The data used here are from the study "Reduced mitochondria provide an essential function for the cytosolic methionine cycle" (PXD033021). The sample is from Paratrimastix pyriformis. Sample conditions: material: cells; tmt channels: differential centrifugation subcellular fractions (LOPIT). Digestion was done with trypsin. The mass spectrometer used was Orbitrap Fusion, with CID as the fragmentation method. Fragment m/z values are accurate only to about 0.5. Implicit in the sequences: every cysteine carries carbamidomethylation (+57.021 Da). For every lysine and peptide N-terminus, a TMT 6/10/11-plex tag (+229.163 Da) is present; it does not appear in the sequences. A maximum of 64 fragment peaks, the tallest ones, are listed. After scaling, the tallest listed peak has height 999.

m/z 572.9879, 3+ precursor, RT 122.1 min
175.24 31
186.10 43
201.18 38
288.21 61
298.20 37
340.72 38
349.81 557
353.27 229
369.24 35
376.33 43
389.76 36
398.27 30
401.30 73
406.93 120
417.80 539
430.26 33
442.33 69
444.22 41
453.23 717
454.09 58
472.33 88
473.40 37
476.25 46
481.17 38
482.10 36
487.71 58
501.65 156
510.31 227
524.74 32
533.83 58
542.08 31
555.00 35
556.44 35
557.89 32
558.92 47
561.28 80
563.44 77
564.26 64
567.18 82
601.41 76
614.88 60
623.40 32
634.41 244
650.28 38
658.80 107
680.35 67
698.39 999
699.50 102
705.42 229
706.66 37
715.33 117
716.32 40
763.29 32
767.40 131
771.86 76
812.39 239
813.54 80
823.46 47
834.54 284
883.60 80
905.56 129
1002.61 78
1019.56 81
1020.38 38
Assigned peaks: y1+ 175.24 | y2+ 288.21 | y3+ 401.30 | y3++ 201.18 | y4+ 472.33 | y5+ 601.41 | y6+ 698.39 | y6++ 349.81 | y7+ 812.39 | y7++ 406.93 | y8+ 883.60 | y8++ 442.33 | b2+ 476.25 | b3+ 563.44 | b4+ 634.41 | b5+ 705.42 | b5++ 353.27 | b6+ 834.54 | b6++ 417.80 | b7+ 905.56 | b7++ 453.23 | b8+ 1019.56 | b8++ 510.31 | b9++ 558.92 | b10++ 623.40 | b11++ 658.80 | b12++ 715.33 | precursor-H2O+++ 567.18 | y4+ 13C 473.40 | y6+ 13C 699.50 | y7+ 13C 813.54 | b8+ 13C 1020.38
Putative peptide: VFSAAEANPEALLR
Match confidence: 99%
Calculated mass: 1715.9409 Da | Bond coverage: 12 of 13 | Peptide ends: one end was not made by the enzyme | Order not shown by the fragments: V1-F2